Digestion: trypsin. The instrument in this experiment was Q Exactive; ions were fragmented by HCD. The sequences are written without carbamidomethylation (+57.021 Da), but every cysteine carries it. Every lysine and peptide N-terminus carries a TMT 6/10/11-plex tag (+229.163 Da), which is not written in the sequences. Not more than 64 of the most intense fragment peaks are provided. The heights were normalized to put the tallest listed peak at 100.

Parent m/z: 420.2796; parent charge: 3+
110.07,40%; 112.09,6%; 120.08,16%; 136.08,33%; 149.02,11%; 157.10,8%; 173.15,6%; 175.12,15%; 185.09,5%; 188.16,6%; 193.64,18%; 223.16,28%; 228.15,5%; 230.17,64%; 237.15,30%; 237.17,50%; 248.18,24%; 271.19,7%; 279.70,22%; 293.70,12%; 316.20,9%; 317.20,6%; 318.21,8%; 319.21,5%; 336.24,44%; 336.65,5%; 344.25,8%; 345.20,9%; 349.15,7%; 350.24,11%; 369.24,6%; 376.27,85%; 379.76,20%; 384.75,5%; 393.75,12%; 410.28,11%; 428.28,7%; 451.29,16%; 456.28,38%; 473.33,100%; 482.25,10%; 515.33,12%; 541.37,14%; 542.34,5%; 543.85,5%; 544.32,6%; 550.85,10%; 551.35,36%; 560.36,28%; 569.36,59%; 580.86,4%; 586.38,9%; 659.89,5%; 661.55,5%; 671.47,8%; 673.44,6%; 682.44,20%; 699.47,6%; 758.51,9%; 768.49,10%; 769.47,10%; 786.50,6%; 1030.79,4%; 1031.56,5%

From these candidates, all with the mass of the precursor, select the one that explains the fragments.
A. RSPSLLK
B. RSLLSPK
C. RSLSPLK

RSLLSPK, listed as B. The number of matched b and y ions is 3 for A, 13 for B and 6 for C.

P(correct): 0.99
What each peak is: 112.09 -> imm R-NH3, 157.10 -> internal SP-CO, 185.09 -> internal SP, 193.64 -> b1^2, 228.15 -> b2-H2O^2, 230.17 -> tag ion, 237.15 -> b2^2, 237.17 -> y2^2, 293.70 -> b3^2, 350.24 -> b4^2, 376.27 -> y1, 384.75 -> b5-H2O^2, 393.75 -> b5^2, 428.28 -> y6-H2O^2, 456.28 -> b2-NH3, 473.33 -> y2, 542.34 -> y3-H2O, 560.36 -> y3, 569.36 -> b3-NH3, 586.38 -> b3, 671.47 -> a4, 673.44 -> y4, 682.44 -> b4-NH3, 699.47 -> b4, 758.51 -> a5, 768.49 -> b5-H2O, 769.47 -> b5-NH3, 786.50 -> b5